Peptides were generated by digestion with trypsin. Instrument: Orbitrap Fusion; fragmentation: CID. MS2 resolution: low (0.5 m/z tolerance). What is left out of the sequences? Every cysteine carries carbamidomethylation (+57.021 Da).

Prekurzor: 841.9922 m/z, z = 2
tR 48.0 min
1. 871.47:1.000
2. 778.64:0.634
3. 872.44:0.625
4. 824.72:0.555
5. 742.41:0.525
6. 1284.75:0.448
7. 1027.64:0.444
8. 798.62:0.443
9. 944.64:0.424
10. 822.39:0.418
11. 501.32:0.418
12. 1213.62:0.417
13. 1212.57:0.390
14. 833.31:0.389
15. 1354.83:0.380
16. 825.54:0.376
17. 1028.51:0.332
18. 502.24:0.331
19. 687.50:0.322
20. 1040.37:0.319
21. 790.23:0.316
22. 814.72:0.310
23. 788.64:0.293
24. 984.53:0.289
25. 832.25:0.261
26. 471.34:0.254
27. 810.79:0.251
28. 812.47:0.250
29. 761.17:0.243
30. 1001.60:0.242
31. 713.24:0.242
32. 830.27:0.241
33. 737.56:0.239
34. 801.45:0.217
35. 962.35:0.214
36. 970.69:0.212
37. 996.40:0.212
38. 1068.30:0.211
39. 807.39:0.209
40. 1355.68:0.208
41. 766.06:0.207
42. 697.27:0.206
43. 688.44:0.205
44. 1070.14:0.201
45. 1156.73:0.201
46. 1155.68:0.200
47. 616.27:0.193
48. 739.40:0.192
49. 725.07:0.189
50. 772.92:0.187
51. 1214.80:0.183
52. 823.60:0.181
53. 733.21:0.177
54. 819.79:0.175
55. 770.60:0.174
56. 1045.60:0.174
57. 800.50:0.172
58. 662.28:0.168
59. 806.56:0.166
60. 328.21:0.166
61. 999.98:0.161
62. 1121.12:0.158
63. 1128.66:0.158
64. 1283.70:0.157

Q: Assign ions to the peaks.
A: y8 at 871.47, y8 isotope at 872.44, y15++ at 742.41, y10 at 1027.64, y16++ at 798.62, y4 at 501.32, y12 at 1212.57, parent-H2O++ at 833.31, y14 at 1354.83, y10 isotope at 1028.51, y6 at 687.50, b5 at 471.34, b9 at 812.47, b8 at 713.24, y9 at 970.69, y14 isotope at 1355.68, y11 at 1155.68, y5 at 616.27, y7 at 800.50, y13 at 1283.70

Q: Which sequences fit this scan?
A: SLKAAGQGVALADNVIR
Conf.: high, 99%

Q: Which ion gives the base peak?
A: mz=871.47; ion=y8; description=the last 8 residues (ALADNVIR), charge 1+

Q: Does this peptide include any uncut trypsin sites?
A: It contains 1, located after K3.

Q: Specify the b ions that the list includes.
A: b5, b8 and b9.